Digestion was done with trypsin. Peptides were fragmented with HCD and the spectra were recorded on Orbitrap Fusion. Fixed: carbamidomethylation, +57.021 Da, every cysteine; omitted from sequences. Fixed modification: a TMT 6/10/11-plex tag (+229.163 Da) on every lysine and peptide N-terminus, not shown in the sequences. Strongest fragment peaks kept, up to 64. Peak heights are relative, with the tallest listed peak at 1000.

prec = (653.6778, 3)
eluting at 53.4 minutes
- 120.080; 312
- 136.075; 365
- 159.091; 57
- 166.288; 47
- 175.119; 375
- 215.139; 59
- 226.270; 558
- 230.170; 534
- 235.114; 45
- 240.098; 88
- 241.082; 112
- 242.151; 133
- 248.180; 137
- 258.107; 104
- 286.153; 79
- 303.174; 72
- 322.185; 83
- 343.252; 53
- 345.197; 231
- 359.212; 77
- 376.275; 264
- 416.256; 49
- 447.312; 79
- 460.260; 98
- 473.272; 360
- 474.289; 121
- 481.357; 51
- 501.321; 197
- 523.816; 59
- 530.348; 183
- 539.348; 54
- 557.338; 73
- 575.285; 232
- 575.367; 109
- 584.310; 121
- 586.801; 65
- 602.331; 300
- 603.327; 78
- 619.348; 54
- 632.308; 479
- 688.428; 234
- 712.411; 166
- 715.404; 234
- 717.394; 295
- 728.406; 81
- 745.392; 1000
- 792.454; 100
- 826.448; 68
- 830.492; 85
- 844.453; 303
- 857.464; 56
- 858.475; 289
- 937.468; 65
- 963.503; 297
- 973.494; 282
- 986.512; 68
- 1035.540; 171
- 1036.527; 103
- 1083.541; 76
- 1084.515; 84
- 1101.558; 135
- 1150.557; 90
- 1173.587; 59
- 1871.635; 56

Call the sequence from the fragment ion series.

The neutral mass is 1958.012 Da for the 3+ precursor at m/z 653.6778.

y ions in order from the C-terminus, measured from water plus a proton (19.018):
y1 175.119: +156.101 = R
y2 303.174: +128.055 = Q
y3 416.256: +113.082 = L/I
y ion 602.331: +186.075 = a gap that fits W, or A + D, or E + G (order open)
y ion 715.404: +113.073 = L/I
y ion 844.453: +129.049 = E
y ion 973.494: +129.041 = E
y ion 1101.558: +128.064 = Q
Gap from the last y ion to MH+: 857.46 = unidentified residues

b series | from N-terminus | start H+ (1.007):
b1 359.212: +358.205 = E with the terminal +229.16
b2 460.260: +101.048 = T
b3 575.285: +115.025 = perhaps D
b4 632.308: +57.023 = G
b5 745.392: +113.084 = L/I
b6 858.475: +113.083 = L/I

Partial sequence: ET{115.025}GLLQEEL{186.075}LQR. L stands for leucine or isoleucine, which have the same mass.

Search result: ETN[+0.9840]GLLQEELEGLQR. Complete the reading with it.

N[+0.9840] accounts for the 115.025 gap (calc. 115.027).
EG accounts for the 186.075 gap (calc. 186.064).
Its calculated mass is 1958.016 Da, and the precursor gives 1958.012.

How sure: 99%
Ions assigned: {"y1": 175.12, "y2": 303.17, "y3": 416.26, "y5": 602.33, "y6": 715.40, "y7": 844.45, "y8": 973.49, "y9": 1101.56, "b1": 359.21, "b2": 460.26, "b3": 575.29, "b4": 632.31, "b5": 745.39, "b6": 858.48, "y2-NH3": 286.15, "y5-H2O": 584.31, "y7-H2O": 826.45, "y9-H2O": 1083.54, "y9-NH3": 1084.52, "a5": 717.39, "cleaved tag": 230.17}